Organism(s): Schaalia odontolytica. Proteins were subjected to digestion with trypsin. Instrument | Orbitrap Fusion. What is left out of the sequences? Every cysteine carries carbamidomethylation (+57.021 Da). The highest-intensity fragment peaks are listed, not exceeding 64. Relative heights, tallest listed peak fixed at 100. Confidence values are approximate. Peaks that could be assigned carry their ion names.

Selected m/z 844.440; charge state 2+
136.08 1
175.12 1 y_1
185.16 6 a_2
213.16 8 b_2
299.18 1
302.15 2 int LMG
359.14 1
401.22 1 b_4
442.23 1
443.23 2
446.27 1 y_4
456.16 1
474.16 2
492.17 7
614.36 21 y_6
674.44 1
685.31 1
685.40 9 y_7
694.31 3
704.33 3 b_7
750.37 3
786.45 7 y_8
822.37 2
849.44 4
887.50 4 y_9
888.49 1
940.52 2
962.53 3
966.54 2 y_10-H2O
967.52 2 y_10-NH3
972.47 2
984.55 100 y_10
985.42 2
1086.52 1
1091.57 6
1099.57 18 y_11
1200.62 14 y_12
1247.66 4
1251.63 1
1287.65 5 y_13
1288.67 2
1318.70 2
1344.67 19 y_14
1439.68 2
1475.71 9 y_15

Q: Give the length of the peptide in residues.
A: Number of residues: 17.

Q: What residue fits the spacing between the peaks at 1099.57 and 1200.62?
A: The match is threonine (T): gap 101.05, residue mass 101.05.

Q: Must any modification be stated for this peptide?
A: The answer is no.

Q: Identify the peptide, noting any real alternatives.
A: VLMGSTDPTTAPAGTIR (very strong, 99%)

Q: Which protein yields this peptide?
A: Nucleoside diphosphate kinase (ndkA, A0A0V8RRB2), residues 103 to 119.

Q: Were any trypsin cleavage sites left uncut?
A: No missed sites.

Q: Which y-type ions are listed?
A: y1, y4, y6, y7, y8, y9, y10, y11, y12, y13, y14 and y15.